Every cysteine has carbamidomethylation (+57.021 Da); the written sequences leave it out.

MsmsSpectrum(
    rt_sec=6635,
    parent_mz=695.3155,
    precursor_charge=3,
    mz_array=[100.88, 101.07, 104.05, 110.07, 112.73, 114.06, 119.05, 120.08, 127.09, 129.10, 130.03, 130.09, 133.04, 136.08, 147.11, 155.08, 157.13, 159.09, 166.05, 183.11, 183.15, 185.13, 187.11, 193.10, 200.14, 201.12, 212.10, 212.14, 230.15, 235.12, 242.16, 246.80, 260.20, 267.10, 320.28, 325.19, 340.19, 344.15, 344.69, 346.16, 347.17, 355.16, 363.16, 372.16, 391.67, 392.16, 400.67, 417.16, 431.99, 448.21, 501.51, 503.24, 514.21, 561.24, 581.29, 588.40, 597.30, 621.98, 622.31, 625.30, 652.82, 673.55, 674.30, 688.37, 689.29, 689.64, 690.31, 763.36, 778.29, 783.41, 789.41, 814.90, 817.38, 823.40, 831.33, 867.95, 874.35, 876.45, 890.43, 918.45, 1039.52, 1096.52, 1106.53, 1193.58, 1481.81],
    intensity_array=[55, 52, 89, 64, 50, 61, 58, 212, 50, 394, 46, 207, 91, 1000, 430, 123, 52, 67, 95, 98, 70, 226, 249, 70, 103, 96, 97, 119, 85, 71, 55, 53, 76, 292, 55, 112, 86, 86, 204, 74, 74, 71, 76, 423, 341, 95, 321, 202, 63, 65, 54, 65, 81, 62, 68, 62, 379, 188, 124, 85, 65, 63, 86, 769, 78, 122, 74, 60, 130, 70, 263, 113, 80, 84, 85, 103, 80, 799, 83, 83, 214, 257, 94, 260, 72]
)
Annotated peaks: imm M (104.05), b(1) (114.06), internal-GP-CO (127.09), y(1)-H2O (129.10), y(1)-NH3 (130.09), imm C(cam) (133.04), imm Y (136.08), y(1) (147.11), internal-GP (155.08), a(2) (187.11), internal-GPG (212.10), internal-TK-H2O (212.14), internal-TK (230.15), b(3)-H2O (325.19), internal-PLE (340.19), y(6)²⁺ (344.69), b(4) (503.24), b(10)-H2O²⁺ (514.21), y(11)²⁺ (597.30), b(6) (674.30), y(6) (688.37), parent-NH3³⁺ (689.64), y(7) (789.41), y(8) (876.45), y(9) (1039.52), y(11) (1193.58)
Rank 1: [Acetyl]-ATKCGNCGPGYSTPLEAMK [98%]
Formula: C86H138N24O30S3
Calculated mass: 2082.9173 Da
Precursor mass error: +3.5 ppm
Protein match: Methanethiol oxidase (SELENBP1, Q13228)

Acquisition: Sample source (organism): Homo sapiens. Experimental condition: material: colorectal tissue, microdissected cells (FFPE); clinical group: normal mucosa. The proteins had been digested by trypsin. These are HCD spectra.